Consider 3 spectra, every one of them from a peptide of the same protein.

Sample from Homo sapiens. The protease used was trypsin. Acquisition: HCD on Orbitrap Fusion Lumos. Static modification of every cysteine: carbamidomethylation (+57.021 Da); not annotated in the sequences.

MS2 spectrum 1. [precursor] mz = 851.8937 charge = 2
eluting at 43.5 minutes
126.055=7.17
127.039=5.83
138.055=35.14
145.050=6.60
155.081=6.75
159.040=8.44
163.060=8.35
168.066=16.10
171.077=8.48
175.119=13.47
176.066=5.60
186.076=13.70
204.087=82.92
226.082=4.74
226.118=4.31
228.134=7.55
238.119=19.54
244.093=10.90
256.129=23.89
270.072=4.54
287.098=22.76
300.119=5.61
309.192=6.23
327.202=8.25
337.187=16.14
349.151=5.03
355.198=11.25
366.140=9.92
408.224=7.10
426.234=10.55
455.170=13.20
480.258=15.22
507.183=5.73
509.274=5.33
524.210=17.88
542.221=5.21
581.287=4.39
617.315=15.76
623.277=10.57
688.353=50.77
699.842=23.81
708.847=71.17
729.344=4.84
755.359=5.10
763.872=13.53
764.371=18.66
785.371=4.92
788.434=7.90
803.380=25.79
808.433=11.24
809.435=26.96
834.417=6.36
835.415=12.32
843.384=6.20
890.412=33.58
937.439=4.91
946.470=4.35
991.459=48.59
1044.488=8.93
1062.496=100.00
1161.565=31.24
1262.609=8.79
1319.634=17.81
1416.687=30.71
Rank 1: (carb)-DQPGTVATSDAHGTFR
Reliability: 85%
Annotation: 1062.496 = y10, 708.847 = y14 2+, 688.353 = y6, 991.459 = y9, 890.412 = y8, 1161.565 = y11, 1416.687 = y14, 803.380 = y7, 256.129 = internal-PGT, 699.842 = y14-H2O 2+, 287.098 = b2, 238.119 = internal-PGT-H2O, 764.371 = y15-H2O 2+ iso1, 524.210 = b5-H2O, 1319.634 = y13, 617.315 = y5, 480.258 = y4, 763.872 = y15-H2O 2+, 175.119 = y1, 355.198 = internal-PGTV, 623.277 = b6-H2O, 426.234 = internal-PGTVA, 366.140 = b3-H2O, 1044.488 = y10-H2O, 1262.609 = y12, 159.040 = b1, 155.081 = internal-PG, 843.384 = precursor-NH3 2+, 542.221 = b5, 785.371 = y7-H2O, 270.072 = b2-NH3, 581.287 = y11 2+, 226.118 = internal-QP

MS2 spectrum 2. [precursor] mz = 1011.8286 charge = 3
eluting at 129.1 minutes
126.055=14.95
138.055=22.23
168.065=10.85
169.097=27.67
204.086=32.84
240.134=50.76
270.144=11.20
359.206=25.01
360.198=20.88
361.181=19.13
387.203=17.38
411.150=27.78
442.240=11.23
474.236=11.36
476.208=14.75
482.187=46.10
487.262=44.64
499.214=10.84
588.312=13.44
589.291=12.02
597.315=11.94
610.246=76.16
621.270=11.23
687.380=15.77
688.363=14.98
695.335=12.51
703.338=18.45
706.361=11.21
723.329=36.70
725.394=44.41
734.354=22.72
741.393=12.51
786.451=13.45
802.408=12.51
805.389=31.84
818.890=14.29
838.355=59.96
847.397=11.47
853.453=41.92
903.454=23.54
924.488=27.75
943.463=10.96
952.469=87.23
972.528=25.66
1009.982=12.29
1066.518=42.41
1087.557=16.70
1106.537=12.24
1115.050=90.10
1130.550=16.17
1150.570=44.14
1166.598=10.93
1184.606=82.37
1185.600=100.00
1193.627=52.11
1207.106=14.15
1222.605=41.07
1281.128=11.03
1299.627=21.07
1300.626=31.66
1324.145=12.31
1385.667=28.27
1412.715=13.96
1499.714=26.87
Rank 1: PAAFSM(ox)LAPLDPLGHNYGVYTVTDQSPR
Reliability: 99%
Annotation: 1115.050 = y20 2+, 952.469 = y17 2+, 240.134 = b3, 487.262 = y4, 1150.570 = y21 2+, 1066.518 = y9, 1222.605 = y11, 805.389 = b8, 1385.667 = y12, 169.097 = b2, 1499.714 = y13, 359.206 = y3, 903.454 = y8, 734.354 = b7, 703.338 = y6, 387.203 = b4, 1130.550 = b11, 818.890 = y14 2+, 1207.106 = y22 2+, 741.393 = b8-CH4SO, 802.408 = y7, 1324.145 = y24 2+, 1009.982 = y18 2+, 1106.537 = y20-NH3 2+, 847.397 = y15 2+, 474.236 = b5, 621.270 = b6, 706.361 = a7, 943.463 = y17-H2O 2+

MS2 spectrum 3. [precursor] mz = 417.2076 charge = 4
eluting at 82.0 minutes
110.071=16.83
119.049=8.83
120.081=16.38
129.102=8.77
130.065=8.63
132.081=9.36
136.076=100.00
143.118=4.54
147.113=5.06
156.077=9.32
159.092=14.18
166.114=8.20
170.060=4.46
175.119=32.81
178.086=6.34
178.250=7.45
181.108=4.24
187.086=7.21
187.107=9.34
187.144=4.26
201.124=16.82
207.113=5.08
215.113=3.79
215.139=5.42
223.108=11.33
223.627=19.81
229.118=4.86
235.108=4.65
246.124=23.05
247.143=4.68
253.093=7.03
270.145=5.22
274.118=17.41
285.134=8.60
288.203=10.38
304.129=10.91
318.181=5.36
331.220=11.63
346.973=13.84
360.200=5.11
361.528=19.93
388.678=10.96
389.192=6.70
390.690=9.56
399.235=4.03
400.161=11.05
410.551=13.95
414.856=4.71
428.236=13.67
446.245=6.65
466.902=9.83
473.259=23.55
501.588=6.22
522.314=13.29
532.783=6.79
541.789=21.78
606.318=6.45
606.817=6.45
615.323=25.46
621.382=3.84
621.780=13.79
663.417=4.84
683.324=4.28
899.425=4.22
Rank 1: YSWFHN(deam)GTLLDRR
Reliability: 90%
Annotation: 136.076 = imm(Y), 175.119 = y1, 615.323 = y10 2+, 473.259 = y8 2+, 246.124 = internal-SW-CO, 541.789 = y9 2+, 361.528 = y9 3+, 223.627 = y3 2+, 274.118 = internal-SW, 110.071 = imm(H), 201.124 = internal-LD-CO, 120.081 = imm(F), 159.092 = imm(W), 410.551 = y10 3+, 428.236 = y3-H2O, 331.220 = y2, 223.108 = a2, 400.161 = internal-FHN(deam), 285.134 = internal-FH, 166.114 = y2 2+, 253.093 = internal-HN(deam), 532.783 = y9-H2O 2+, 446.245 = y3, 606.817 = y10-H2O 2+ iso1, 606.318 = y10-H2O 2+, 501.588 = y12 3+, 215.139 = internal-TL, 229.118 = internal-LD, 187.144 = internal-TL-CO, 215.113 = y3-NH3 2+

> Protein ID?
Cartilage intermediate layer protein 2 (CILP2, Q8IUL8).

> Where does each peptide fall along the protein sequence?
DQPGTVATSDAHGTFR (232-247), YSWFHNGTLLDRR (324-336), PAAFSMLAPLDPLGHNYGVYTVTDQSPR (1043-1070).

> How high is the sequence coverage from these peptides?
They account for 57 of the protein's 1156 residues (5%).